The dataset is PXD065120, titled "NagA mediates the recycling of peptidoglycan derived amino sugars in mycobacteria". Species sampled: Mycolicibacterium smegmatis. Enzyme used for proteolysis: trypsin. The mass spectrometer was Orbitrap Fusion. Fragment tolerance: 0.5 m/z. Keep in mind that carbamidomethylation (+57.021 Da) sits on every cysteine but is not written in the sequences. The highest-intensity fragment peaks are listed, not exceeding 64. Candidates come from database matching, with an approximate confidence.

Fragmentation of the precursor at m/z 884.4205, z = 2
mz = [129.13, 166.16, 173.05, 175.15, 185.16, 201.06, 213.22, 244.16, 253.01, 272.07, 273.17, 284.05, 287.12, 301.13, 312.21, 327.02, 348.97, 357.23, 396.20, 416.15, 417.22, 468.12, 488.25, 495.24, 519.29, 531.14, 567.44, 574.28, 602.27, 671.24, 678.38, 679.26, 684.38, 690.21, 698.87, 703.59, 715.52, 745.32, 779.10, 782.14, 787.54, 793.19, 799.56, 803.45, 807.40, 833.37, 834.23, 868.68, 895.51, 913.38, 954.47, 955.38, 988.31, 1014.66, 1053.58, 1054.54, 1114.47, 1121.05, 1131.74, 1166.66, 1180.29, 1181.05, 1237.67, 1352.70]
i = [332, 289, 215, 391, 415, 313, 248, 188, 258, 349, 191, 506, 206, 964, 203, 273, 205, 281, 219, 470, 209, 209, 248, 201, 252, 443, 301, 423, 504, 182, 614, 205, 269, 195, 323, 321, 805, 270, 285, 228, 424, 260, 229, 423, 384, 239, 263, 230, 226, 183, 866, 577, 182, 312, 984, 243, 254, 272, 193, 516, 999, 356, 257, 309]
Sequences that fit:
  YHDDAIVFEPAYATR (prob. 0.99)
Modified residues: none; Precursor error: +0.0 ppm; Share of listed intensity explained: 37%; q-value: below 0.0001; Precursor neutral mass: 1766.826 Da; Order not shown by the fragments: Y1-H2, P10-T14
Interpreted peaks:
175.15	y1
678.38	y6
807.40	y7
954.47	y8
1053.58	y9
1166.66	y10
1237.67	y11
1352.70	y12
301.13	b2
416.15	b3
531.14	b4
602.27	b5
574.28	a5
679.26	y6 iso1
955.38	y8 iso1
1054.54	y9 iso1